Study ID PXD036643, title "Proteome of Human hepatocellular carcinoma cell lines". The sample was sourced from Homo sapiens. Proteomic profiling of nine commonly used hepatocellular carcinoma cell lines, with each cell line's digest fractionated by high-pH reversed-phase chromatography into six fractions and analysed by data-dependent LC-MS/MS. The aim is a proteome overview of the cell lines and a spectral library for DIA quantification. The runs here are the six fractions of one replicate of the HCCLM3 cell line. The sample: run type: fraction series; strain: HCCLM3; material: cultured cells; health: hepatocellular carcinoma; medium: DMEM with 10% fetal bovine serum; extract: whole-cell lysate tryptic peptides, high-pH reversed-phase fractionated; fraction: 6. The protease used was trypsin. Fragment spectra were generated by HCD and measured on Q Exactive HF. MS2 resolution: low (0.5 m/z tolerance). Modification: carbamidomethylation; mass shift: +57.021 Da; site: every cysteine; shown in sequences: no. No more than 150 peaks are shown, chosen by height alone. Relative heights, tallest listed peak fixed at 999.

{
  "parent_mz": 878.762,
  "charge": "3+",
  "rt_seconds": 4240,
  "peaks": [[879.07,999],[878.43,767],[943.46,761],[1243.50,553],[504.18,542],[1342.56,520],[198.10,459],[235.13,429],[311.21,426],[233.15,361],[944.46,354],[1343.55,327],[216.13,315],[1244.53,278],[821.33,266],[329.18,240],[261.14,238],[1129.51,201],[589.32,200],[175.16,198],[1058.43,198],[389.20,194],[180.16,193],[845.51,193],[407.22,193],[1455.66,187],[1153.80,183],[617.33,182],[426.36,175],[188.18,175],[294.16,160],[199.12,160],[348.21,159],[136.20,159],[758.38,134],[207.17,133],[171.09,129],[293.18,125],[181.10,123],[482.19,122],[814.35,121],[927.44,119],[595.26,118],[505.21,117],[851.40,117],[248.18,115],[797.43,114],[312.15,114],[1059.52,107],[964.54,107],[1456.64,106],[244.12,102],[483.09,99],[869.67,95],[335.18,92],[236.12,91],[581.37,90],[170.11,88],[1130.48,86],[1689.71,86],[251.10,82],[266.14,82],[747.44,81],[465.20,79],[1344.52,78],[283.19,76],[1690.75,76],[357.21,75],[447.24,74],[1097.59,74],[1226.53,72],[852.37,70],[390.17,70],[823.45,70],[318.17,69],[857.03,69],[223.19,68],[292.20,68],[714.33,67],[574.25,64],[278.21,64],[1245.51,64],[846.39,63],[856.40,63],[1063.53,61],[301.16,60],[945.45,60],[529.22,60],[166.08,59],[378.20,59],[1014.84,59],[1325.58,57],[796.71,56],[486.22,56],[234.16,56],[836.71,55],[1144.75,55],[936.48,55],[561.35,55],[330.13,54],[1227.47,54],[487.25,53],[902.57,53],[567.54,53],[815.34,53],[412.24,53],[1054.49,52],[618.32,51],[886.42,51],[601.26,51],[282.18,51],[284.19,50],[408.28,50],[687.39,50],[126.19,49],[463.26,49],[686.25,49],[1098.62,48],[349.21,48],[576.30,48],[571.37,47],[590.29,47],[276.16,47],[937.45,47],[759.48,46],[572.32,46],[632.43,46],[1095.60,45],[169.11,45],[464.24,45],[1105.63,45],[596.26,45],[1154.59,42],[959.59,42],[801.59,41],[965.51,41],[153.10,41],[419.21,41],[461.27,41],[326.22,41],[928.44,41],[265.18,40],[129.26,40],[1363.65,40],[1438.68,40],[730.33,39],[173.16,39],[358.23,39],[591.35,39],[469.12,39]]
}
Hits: {"QSIPYQDLPHLVNADGQYLFCR": 0.99}
Modifications: only the fixed ones; Monoisotopic mass: 2633.2697 Da; Bonds covered: 18 of 21; Organism: Homo sapiens; Measured neutral mass: 2633.264 Da; Stretches of unproven order: Q1-S2, D7-L8, P9-H10
Ion assignments: 943.46 y7, 1243.50 y10, 1342.56 y11, 198.10 b2-H2O, 311.21 b3-H2O, 944.46 y7 isotope, 1343.55 y11 isotope, 216.13 b2, 1244.53 y10 isotope, 329.18 b3, 1129.51 y9, 589.32 b5, 175.16 y1, 1058.43 y8, 845.51 y14++, 1455.66 y12, 1153.80 y19++, 426.36 b4, 188.18 a2, 136.20 Imm-Y, 758.38 y5, 482.19 y3, 814.35 b7-H2O, 927.44 b8-H2O, 595.26 y4, 1059.52 y8 isotope, 1456.64 y12 isotope, 335.18 y2, 1130.48 y9 isotope, 1689.71 y14, 465.20 y3-NH3, 1690.75 y14 isotope, 1226.53 y10-NH3, 301.16 a3, 1325.58 y11-NH3, 561.35 a5, 1227.47 y10-NH3 isotope, 886.42 y6, 687.39 b12-H2O++, 571.37 b5-H2O, 759.48 y5 isotope, 596.26 y4 isotope, 959.59 y16++, 1438.68 y12-NH3